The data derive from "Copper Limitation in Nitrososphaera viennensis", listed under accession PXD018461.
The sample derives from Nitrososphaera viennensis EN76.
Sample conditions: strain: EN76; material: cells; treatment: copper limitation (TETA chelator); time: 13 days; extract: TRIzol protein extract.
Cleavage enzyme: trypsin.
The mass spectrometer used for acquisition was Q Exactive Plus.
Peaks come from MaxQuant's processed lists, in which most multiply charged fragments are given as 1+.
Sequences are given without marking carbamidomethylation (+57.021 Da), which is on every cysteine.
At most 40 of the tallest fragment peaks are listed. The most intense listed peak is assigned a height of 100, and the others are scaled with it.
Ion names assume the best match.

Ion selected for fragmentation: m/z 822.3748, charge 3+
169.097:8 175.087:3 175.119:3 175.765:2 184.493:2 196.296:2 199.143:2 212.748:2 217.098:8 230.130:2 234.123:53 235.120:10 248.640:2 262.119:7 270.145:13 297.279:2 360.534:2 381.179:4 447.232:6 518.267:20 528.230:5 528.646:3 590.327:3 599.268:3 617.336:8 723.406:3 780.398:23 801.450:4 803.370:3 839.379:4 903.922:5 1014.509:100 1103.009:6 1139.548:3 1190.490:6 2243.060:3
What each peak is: 175.119 [y(1) +R]; 447.232 [y(4) +GNT]; 518.267 [y(5) +A]; 617.336 [y(6) +V]; 780.398 [y(7) +Y]; 1014.509 [y(9) +PH]; 803.370 [y(15)++]; 262.119 [b(2) +NF]; 234.123 [a(2)]; 169.097 [int(PA)]; 235.120 [int(PH)]; 270.145 [int(PAT)]; 528.230 [int(PATEE)]; 599.268 [int(PATEEA)]
Sequence: NFPATEEAGSAFNDPHYVAGNTR
How sure: fairly high
Molecular formula: C107H153N31O37
Calculated monoisotopic mass: 2464.1044 Da
Share of listed intensity explained: 78%
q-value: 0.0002
Species: Nitrososphaera viennensis
Measured neutral mass: 2464.103 Da